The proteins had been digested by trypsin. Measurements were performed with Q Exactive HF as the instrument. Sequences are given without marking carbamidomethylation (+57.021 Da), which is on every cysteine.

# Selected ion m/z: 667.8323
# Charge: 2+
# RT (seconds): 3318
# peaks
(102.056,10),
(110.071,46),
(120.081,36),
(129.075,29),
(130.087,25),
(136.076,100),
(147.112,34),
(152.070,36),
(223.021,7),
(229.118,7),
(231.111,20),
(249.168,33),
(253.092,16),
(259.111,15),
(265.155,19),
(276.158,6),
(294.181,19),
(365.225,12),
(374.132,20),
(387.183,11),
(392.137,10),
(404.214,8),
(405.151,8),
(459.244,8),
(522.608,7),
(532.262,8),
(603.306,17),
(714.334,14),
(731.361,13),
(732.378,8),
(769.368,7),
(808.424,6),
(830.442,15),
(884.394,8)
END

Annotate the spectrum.
147.112 → y1
276.158 → y2
404.214 → y3
532.262 → y4
603.306 → y5
731.361 → y6
830.442 → y7
392.137 → b3
130.087 → y1-NH3
387.183 → y3-NH3
259.111 → b2-H2O
374.132 → b3-H2O
714.334 → b6-H2O
102.056 → a1
120.081 → imm. F

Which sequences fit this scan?
EFDLVQAQQEK (almost certain, 99%)

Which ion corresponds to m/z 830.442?
m/z 830.442 corresponds to y7, i.e. the last 7 residues (VQAQQEK), charge 1+.